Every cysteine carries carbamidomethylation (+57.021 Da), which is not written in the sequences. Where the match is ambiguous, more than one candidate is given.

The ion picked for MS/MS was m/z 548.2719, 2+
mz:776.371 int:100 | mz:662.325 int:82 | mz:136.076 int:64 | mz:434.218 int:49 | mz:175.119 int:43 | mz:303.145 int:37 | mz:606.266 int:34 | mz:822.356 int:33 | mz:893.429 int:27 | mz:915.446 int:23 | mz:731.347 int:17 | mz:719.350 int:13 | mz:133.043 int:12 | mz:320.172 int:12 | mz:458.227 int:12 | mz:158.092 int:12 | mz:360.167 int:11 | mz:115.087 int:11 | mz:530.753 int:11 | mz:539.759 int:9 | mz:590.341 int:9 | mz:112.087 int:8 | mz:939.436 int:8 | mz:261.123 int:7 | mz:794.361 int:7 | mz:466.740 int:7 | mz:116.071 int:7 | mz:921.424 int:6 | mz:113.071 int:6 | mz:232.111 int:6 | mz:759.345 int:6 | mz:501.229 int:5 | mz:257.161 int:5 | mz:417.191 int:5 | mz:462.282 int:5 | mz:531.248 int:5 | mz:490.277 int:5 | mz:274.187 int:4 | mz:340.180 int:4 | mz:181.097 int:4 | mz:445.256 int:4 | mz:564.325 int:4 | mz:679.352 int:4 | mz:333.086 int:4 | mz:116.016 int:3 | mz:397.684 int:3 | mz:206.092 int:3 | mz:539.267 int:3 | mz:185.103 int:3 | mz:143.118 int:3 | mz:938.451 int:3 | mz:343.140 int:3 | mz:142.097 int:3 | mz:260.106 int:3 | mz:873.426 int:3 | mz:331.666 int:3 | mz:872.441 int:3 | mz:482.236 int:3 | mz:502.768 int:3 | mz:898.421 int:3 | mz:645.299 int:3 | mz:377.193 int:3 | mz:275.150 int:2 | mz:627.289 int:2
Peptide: YRGIGDCVR [0.99]
Matched intensity: 81%
Bonds covered: 7 of 8
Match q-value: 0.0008
Source protein: Tricarboxylate transport protein, mitochondrial (Slc25a1, Q8JZU2)
Species: Mus musculus
Measured neutral mass: 1094.529 Da
Matched peaks:
y1	175.119
y2	274.187
y3	434.218
y5	606.266
y6	719.350
y7	776.371
y8++	466.740
b2	320.172
b3	377.193
b4	490.277
b6	662.325
b6++	331.666
b7	822.356
b8	921.424
y1-NH3	158.092
y2-NH3	257.161
y3-NH3	417.191
y7-NH3	759.345
y8-NH3	915.446
y8-NH3++	458.227
b2-NH3	303.145
b3-NH3	360.167
b6-NH3	645.299
a4	462.282
a7	794.361
a8	893.429
precursor-H2O++	539.267
precursor-NH3++	539.759
internal CV-CO	232.111
internal CV	260.106
internal GDC	333.086
imm R-NH3	112.087
imm C(cam)	133.043
imm Y	136.076

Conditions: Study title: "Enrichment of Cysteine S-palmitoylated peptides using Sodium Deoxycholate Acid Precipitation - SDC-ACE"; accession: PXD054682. The study covers Acyrthosiphon pisum and Mus musculus. Recorded for this sample: material: tissue membrane protein fraction (pooled TMT mix of six tissues); tmt channels: kidney, heart, brain, liver, brown adipose tissue, white adipose tissue (2 replicates each), tissue mixture; extract: SDC-ACE enriched de-palmitoylated peptides; method: TMTpro labelling, high pH RP fractionation, Orbitrap Exploris 480, HCD; fraction: high pH fraction 03. Digestion enzyme: trypsin. The fragmentation method was HCD.